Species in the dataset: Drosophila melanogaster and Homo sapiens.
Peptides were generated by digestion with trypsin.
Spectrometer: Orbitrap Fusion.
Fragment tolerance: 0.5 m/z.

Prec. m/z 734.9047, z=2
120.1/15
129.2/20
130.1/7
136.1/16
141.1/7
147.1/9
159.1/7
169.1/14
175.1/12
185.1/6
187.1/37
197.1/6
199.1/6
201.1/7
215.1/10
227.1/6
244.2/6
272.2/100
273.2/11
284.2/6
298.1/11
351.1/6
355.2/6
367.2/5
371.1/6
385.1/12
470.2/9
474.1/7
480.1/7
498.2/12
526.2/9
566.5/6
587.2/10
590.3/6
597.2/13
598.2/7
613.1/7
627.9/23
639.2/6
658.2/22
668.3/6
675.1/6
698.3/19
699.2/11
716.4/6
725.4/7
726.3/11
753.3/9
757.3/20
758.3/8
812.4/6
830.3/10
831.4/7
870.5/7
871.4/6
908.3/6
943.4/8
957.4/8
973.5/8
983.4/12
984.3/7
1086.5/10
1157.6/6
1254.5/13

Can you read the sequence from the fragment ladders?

Given a precursor m/z of 734.9047 and a charge of 2+, the neutral mass equals 1467.795 Da.

y fragments, read from the C-terminus, starting with one water and one proton (19.018):
y1 175.1: +156.1 = R
y2 272.2: +97.1 = P
y4 474.1: +201.9 = a gap consistent with A + M, or D + S, or T + T
y5 587.2: +113.1 = L/I
y6 658.2: +71.0 = A
y7 757.3: +99.1 = V
y8 870.5: +113.2 = L/I
y9 957.4: +86.9 = S
y10 1086.5: +129.1 = E
y11 1157.6: +71.1 = A
y12 1254.5: +96.9 = P
Beyond the last y ion, up to the whole peptide (MH+): 214.3 = a gap consistent with D + V, or L/I + T

The steps fix {214.3}PAESLVAL{201.9}PR, where a mass stands for residues that they leave open. Leu and Ile weigh the same, so both are written L.

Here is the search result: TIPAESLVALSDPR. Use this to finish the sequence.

Gap 214.3 -> TI (214.132)
Gap 201.9 -> SD (202.059)
Whole peptide: calculated 1467.793 Da, measured 1467.795.

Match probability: 0.99
Explained peaks: y1+ (175.1) | y2+ (272.2) | y4+ (474.1) | y5+ (587.2) | y6+ (658.2) | y7+ (757.3) | y8+ (870.5) | y9+ (957.4) | y10+ (1086.5) | y11+ (1157.6) | y12+ (1254.5) | y12++ (627.9) | b2+ (215.1) | y9-H2O++ (470.2) | b2-H2O+ (197.1) | a2+ (187.1) | a3+ (284.2) | a4+ (355.2) | y7+ iso1 (758.3)